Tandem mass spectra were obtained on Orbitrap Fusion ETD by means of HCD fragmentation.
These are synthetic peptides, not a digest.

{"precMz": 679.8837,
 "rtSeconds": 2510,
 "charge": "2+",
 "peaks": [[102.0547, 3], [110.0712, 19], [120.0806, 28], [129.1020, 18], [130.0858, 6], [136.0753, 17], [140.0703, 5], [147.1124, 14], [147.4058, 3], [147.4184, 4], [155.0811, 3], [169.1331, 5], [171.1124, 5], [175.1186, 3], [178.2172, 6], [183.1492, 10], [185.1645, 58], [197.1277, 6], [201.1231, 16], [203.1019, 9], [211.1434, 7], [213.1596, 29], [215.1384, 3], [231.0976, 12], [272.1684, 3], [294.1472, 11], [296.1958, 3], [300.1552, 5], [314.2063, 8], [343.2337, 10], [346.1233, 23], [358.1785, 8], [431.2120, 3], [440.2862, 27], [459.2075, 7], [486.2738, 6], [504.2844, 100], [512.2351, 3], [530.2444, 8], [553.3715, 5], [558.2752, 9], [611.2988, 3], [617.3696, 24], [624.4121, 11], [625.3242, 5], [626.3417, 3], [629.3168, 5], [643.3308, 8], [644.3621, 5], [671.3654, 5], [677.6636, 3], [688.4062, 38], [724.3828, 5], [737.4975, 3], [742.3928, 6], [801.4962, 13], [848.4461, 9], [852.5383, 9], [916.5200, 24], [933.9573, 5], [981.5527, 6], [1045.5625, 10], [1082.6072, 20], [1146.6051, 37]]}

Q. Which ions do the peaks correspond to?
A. [(102.0547, "imm E"), (129.1020, "y1-H2O"), (130.0858, "y1-NH3"), (147.1124, "y1"), (183.1492, "internal LP-CO"), (185.1645, "a2"), (201.1231, "internal VT"), (203.1019, "internal TE-CO"), (211.1434, "internal LP"), (213.1596, "b2"), (231.0976, "internal TE"), (294.1472, "y2"), (296.1958, "b3-H2O"), (300.1552, "internal DIA"), (314.2063, "b3"), (343.2337, "y3-CH4SO"), (346.1233, "internal TED"), (358.1785, "internal PLM[Oxidation]"), (440.2862, "y4-CH4SO"), (459.2075, "internal TEDI"), (486.2738, "y4-H2O"), (504.2844, "y4"), (553.3715, "y5-CH4SO"), (558.2752, "b5"), (617.3696, "y5"), (624.4121, "y6-CH4SO"), (671.3654, "b6"), (688.4062, "y6"), (724.3828, "b7-H2O"), (737.4975, "y7-CH4SO"), (742.3928, "b7"), (801.4962, "y7"), (916.5200, "y8"), (981.5527, "y9-CH4SO"), (1045.5625, "y9"), (1082.6072, "y10-CH4SO"), (1146.6051, "y10")]

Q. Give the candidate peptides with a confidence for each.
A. LVTEDIALPLM[Oxidation]K
Chance of being right: 0.99

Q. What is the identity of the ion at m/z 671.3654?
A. For m/z 671.3654, the assignment is b6: the first 6 residues (LVTEDI), charge 1+.